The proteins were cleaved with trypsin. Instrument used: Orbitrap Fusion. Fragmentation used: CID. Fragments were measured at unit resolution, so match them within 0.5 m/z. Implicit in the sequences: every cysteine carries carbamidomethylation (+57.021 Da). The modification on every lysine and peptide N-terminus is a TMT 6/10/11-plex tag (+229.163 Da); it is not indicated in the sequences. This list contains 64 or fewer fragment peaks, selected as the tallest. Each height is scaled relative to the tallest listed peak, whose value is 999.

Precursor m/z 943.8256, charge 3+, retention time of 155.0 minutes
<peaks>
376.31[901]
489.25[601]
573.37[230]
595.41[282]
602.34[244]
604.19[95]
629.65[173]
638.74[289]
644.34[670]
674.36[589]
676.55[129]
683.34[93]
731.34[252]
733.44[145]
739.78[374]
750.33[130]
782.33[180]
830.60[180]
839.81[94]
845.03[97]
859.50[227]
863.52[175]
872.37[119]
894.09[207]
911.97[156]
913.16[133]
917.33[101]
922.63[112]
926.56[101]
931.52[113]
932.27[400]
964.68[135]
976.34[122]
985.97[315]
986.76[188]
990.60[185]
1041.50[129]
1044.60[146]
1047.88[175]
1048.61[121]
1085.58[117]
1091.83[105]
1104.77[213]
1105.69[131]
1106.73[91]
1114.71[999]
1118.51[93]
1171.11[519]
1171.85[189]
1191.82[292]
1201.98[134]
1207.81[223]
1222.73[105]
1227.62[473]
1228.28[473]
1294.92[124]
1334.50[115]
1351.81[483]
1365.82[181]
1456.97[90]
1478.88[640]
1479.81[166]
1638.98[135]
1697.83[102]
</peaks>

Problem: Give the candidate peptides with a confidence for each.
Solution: TELAPMATYSAICSNMQEILK (confidence 0.99)

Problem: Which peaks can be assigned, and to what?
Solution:
y1: 376.31
y2: 489.25
b3: 573.37
y3: 602.34
b4: 644.34
b11-H2O²⁺: 674.36
y9²⁺: 676.55
b11²⁺: 683.34
b12²⁺: 739.78
y5: 859.50
b14²⁺: 863.52
b6: 872.37
b16²⁺: 985.97
y6: 990.60
b8: 1044.60
y7: 1104.77
y7 M+1: 1105.69
b18²⁺: 1114.71
b19²⁺: 1171.11
y8: 1191.82
b9: 1207.81
b20²⁺: 1227.62
y9: 1351.81
b11: 1365.82
b12: 1478.88
b12 M+1: 1479.81
b13: 1638.98

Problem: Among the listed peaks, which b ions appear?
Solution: b3, b4, b6, b8, b9, b11, b12, b13, b14, b16, b18, b19 and b20.

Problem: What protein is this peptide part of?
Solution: BAR domain-containing protein (PAPYR_800, A0ABQ8UUI1), residues 89 to 109.

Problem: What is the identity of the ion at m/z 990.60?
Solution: For m/z 990.60, the assignment is y6: the last 6 residues (MQEILK), charge 1+.

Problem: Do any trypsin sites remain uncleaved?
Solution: None present.